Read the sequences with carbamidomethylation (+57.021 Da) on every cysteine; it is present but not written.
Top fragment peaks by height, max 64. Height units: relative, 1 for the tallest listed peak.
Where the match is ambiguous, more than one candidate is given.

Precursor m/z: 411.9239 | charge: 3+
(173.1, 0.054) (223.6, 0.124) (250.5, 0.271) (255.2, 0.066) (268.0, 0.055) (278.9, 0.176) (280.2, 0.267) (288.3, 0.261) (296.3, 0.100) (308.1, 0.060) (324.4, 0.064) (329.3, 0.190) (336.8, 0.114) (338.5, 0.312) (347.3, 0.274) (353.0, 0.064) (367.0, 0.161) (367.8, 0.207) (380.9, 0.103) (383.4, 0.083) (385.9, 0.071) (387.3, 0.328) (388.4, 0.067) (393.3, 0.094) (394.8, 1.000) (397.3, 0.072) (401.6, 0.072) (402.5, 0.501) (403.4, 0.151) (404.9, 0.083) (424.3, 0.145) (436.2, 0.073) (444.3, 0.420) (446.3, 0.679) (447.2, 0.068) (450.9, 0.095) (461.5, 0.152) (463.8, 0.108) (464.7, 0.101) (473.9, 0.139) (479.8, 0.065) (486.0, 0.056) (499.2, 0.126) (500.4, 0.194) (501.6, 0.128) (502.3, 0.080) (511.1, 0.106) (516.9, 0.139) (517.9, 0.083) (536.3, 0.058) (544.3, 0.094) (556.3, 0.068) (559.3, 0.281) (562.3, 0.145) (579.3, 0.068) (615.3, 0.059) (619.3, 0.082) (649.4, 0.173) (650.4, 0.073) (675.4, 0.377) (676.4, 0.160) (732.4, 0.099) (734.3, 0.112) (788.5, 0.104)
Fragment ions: y3 (347.3) | y4 (446.3) | y4++ (223.6) | y5 (559.3) | y5++ (280.2) | y6++ (336.8) | y7++ (387.3) | b5 (562.3) | b6 (675.4) | b6++ (338.5) | b7 (788.5) | b7++ (394.8) | b9++ (479.8) | b7-H2O++ (385.9) | b10++ or b5-H2O (544.3) | y4 isotope (447.2) | b6 isotope (676.4)
Sequence: IHPLTLLVAEK, confident
Modifications: none
Calculated monoisotopic mass: 1232.7493 Da
Bond coverage: 6 of 10
Precursor neutral mass: 1232.750 Da
Order not fixed by the main ion series: I1-L4, E10-K11

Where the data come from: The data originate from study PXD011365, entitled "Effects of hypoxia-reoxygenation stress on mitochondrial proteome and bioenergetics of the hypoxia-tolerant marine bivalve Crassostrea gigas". Organism: Magallana gigas. Peptides were produced with trypsin as the protease. The fragment scans are low resolution (about ±0.5 m/z).